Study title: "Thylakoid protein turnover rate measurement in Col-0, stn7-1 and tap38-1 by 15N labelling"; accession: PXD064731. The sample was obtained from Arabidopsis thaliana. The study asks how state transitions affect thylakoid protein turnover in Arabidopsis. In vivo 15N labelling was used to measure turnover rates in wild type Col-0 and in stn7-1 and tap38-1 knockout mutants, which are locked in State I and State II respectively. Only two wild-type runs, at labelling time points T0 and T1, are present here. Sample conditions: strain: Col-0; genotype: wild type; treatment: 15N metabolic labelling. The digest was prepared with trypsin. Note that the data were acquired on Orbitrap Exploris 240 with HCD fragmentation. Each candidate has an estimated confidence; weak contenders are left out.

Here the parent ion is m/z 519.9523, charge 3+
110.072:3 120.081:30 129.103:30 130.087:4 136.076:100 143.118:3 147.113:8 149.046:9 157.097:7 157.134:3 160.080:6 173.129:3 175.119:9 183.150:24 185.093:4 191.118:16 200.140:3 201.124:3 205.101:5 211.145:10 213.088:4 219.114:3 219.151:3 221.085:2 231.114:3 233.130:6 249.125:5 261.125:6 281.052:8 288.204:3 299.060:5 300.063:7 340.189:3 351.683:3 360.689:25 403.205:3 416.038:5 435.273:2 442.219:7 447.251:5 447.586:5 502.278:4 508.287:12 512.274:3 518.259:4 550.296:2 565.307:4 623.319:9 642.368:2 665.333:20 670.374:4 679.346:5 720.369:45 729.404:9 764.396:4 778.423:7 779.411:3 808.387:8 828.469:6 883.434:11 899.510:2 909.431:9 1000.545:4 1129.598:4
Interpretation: AFPIETAVSNARPGK, probability 0.99
PTMs: none
Elemental formula: C69H112N20O21
Calculated mass: 1556.8311 Da
Mass error: +2.6 ppm
Cleavages seen: 8 of 14
Precursor neutral mass: 1556.835 Da
Fragment annotation:
m/z 120.081: imm(F)
m/z 129.103: y1-H2O
m/z 191.118: a2
m/z 729.404: y7
m/z 147.113: y1
m/z 828.469: y8
m/z 447.586: y13^3 iso1
m/z 447.251: y13^3
m/z 1129.598: y11
m/z 670.374: y13^2
m/z 130.087: y1-NH3
m/z 565.307: y11^2
m/z 1000.545: y10
m/z 219.114: b2
m/z 642.368: y6
m/z 899.510: y9